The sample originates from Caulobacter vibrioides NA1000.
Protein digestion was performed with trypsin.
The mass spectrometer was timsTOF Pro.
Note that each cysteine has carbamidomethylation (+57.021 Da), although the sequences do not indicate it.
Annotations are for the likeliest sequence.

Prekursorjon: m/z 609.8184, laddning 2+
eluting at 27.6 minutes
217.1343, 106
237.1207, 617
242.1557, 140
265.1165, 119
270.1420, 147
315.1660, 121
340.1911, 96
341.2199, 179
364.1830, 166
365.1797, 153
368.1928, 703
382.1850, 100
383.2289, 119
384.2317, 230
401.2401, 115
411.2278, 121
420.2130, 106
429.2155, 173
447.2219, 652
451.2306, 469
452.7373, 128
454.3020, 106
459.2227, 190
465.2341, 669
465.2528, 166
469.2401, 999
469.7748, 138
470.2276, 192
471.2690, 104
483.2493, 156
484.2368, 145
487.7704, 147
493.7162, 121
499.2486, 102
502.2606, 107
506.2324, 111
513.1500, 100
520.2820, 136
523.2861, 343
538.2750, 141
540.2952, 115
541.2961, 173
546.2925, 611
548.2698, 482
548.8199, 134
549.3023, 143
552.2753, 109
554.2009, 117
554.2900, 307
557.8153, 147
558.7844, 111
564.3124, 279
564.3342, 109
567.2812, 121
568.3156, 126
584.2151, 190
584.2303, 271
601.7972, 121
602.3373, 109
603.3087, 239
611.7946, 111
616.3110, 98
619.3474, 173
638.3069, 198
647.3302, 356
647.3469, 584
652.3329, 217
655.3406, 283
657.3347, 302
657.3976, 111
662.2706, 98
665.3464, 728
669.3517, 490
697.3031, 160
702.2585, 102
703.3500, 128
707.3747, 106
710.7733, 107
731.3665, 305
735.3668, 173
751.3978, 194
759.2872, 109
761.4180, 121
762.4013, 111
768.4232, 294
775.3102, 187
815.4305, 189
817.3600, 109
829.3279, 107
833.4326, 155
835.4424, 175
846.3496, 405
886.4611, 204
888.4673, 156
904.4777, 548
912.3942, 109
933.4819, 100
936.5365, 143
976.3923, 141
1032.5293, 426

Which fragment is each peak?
{"665.3464": "b6", "368.1928": "y4-H2O", "465.2341": "b4", "447.2219": "b4-H2O", "237.1207": "a2", "546.2925": "b5-H2O", "647.3469": "b6-H2O", "904.4777": "b9", "1032.5293": "b10", "554.2900": "y6", "655.3406": "y7", "564.3124": "b5", "886.4611": "b9-H2O", "638.3069": "y7-NH3", "815.4305": "b8-H2O", "364.1830": "b3", "833.4326": "b8", "270.1420": "internal TPA", "315.1660": "y3", "265.1165": "b2", "401.2401": "internal VTVT", "762.4013": "b7"}

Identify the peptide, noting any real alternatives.
TYVTVTPAAQPA
Posterior probability: 99%

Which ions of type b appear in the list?
b2, b3, b4, b5, b6, b7, b8, b9 and b10.

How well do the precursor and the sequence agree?
-5.7 ppm, based on a calculated m/z of 609.8219.

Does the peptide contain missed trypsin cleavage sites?
Count: 0.

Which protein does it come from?
Large ribosomal subunit protein bL27 (rpmA, B8GYX1), residues 77 to 88.